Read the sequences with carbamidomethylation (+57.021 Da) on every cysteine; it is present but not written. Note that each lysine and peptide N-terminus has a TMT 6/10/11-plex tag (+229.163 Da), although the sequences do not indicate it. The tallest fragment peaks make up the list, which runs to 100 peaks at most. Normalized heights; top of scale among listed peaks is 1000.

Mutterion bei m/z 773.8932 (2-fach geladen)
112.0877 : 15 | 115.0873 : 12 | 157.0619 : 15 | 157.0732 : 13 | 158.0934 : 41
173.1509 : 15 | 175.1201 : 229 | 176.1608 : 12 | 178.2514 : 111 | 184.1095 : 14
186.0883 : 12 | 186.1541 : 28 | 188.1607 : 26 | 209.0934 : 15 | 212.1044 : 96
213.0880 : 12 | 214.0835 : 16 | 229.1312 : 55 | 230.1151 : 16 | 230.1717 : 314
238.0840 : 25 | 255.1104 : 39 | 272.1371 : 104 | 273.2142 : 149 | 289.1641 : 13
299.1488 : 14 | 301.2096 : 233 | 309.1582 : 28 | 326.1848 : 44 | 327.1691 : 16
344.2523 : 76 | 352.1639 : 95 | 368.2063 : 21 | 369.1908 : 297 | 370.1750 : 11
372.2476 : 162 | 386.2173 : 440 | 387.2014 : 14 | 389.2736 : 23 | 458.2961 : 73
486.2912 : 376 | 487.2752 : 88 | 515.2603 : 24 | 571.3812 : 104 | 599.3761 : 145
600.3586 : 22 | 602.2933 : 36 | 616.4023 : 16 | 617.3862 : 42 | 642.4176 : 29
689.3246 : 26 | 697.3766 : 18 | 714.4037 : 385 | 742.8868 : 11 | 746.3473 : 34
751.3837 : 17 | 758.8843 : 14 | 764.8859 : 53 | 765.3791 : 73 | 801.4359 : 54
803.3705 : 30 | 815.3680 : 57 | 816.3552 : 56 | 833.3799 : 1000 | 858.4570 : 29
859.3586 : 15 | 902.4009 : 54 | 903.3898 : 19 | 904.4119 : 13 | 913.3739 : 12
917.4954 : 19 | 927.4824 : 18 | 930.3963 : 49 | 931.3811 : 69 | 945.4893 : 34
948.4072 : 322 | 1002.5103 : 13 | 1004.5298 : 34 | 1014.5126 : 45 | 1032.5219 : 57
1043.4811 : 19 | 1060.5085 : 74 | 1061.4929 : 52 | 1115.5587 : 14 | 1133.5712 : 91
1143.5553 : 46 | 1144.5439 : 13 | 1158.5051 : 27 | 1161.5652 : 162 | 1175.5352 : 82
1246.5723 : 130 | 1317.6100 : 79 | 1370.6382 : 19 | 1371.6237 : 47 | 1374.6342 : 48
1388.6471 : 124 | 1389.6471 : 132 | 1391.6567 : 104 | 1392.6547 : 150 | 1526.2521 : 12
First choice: AANIN(+0.98)SGSSEPNR (99%)
Elemental formula: C59[13C]4H104N19[15N]O25
Calculated mass: 1545.7586 Da
Matched intensity: 76%
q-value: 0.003
From protein: Large ribosomal subunit protein uL11 (rplK, B8G1V0)
Protein positions: 82-94
Species: Desulfitobacterium hafniense
Precursor neutral mass: 1545.772 Da
Peak identities: [(112.09, "immonium R-NH3"), (158.09, "y1-NH3"), (175.12, "y1"), (184.11, "PN-CO internal"), (186.09, "AN internal"), (212.10, "PN internal"), (230.17, "whole tag"), (272.14, "y2-NH3"), (273.21, "a1"), (289.16, "y2"), (301.21, "b1"), (344.25, "a2"), (368.21, "y3-H2O"), (369.19, "y3-NH3"), (372.25, "b2"), (386.22, "y3"), (458.30, "a3"), (486.29, "b3"), (515.26, "y4"), (571.38, "a4"), (599.38, "b4"), (602.29, "y5"), (689.32, "y6"), (697.38, "b5-NH3"), (714.40, "b5"), (746.35, "y7"), (764.89, "precursor-H2O^2"), (765.38, "precursor-NH3^2"), (801.44, "b6"), (815.37, "y8-H2O"), (816.36, "y8-NH3"), (833.38, "y8"), (858.46, "b7"), (917.50, "a8"), (927.48, "b8-H2O"), (930.40, "y9-H2O"), (931.38, "y9-NH3"), (945.49, "b8"), (948.41, "y9"), (1004.53, "a9"), (1014.51, "b9-H2O"), (1032.52, "b9"), (1043.48, "y10-H2O"), (1061.49, "y10"), (1133.57, "a10"), (1143.56, "b10-H2O"), (1144.54, "b10-NH3"), (1158.51, "y11-NH3"), (1161.57, "b10"), (1175.54, "y11"), (1246.57, "y12")]

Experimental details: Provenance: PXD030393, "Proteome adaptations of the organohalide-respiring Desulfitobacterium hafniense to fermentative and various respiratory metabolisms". The specimen is from Desulfitobacterium hafniense DCB-2. The sample: strain: DCB-2; material: cells; extract: OFF-Gel peptide fraction; fraction: 01. Proteins were cut into peptides with trypsin. Peptides were fragmented with HCD and the spectra were recorded on Orbitrap Fusion Lumos.